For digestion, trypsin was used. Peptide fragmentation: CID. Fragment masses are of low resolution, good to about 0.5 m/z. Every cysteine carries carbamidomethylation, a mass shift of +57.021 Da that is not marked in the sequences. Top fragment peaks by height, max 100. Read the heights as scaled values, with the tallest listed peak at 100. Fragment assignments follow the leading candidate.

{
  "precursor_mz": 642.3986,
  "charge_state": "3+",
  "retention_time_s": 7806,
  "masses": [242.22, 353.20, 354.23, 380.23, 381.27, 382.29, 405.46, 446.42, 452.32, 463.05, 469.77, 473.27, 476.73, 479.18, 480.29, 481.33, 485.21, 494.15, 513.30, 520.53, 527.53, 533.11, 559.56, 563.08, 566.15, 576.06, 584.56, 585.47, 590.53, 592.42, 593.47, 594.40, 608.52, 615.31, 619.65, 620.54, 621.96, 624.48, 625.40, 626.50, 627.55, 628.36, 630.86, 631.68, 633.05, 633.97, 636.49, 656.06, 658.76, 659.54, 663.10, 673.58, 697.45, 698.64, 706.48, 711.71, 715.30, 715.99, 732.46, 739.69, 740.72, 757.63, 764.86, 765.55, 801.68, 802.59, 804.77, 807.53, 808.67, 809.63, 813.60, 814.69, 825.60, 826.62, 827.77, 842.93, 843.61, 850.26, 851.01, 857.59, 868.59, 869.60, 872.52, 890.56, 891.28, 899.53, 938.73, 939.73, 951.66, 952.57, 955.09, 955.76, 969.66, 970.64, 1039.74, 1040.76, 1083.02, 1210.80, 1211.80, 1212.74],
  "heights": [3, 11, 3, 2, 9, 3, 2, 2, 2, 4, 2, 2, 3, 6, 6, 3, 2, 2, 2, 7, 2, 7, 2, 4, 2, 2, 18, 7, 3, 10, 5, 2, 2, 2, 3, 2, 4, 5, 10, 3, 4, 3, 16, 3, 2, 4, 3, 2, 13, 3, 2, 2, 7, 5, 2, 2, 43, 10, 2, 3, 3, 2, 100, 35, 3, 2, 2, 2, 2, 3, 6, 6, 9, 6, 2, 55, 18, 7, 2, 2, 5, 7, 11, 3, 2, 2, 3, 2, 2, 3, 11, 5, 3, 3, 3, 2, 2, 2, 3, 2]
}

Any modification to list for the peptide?
No modifications to list.

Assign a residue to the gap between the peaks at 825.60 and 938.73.
Between the peaks lies a gap of 113.13, matching leucine or isoleucine (L/I), for which the residue mass is 113.08.

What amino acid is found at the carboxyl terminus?
Lysine [K].

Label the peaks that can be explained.
b2 242.22
b4-H2O 380.23
b4-NH3 381.27
b4-NH3+i 382.29
y9^2 520.53
y5 584.56
y5+i 585.47
b6-H2O 592.42
y11^2 658.76
y6 697.45
y12^2 715.30
y13^2 764.86
y7 825.60
y7+i 826.62
y15^2 842.93
y8 938.73
y8+i 939.73
y9 1039.74
y9+i 1040.76

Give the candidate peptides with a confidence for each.
QLGVVLFETLQLPVIKK
Certainty: 99%

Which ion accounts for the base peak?
Ion y13^2 is the peak at m/z 764.86: the last 13 residues (VLFETLQLPVIKK), charge 2+.

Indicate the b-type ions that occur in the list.
b2.